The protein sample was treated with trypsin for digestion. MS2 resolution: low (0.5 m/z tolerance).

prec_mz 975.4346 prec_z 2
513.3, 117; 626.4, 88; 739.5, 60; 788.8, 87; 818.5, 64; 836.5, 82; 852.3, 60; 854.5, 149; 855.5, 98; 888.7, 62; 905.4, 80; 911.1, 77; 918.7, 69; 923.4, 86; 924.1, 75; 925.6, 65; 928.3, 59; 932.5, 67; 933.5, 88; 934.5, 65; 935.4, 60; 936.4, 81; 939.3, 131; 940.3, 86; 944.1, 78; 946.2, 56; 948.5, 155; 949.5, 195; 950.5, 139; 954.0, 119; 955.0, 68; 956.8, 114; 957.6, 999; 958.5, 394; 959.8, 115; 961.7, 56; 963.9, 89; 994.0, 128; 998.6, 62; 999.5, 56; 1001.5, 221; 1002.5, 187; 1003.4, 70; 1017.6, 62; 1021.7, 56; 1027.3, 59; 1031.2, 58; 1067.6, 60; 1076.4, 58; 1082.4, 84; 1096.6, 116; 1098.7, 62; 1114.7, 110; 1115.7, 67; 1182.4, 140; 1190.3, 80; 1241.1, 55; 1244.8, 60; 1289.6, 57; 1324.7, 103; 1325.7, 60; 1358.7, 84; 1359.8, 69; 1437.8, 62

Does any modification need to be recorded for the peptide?
No reportable modification.

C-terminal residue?
Histidine [H].

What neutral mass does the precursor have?
Take the m/z, subtract 1.00728, multiply what remains by 2, and you get 1948.855 Da.

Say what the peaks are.
513.3 y5, 626.4 y6 +L, 739.5 y7 +L, 854.5 y8 +D, 1001.5 y9 +F, 1114.7 y10 +I, 1358.7 y12 +DE, 949.5 b8, 1096.6 b9 +F, 1324.7 b11 +DL, 1437.8 b12 +L, 818.5 b7-H2O, 836.5 b7 or y8-H2O, 855.5 y8 13C, 950.5 b8 13C, 1115.7 y10 13C, 1325.7 b11 13C, 1359.8 y12 13C

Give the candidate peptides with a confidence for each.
{"VEEYADEIFDLLDNGAH": "99%"}

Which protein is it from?
Ferredoxin--NADP reductase, chloroplastic (PETH, P53991), residues 292 to 308; the same sequence is also encoded elsewhere (other genes: 3).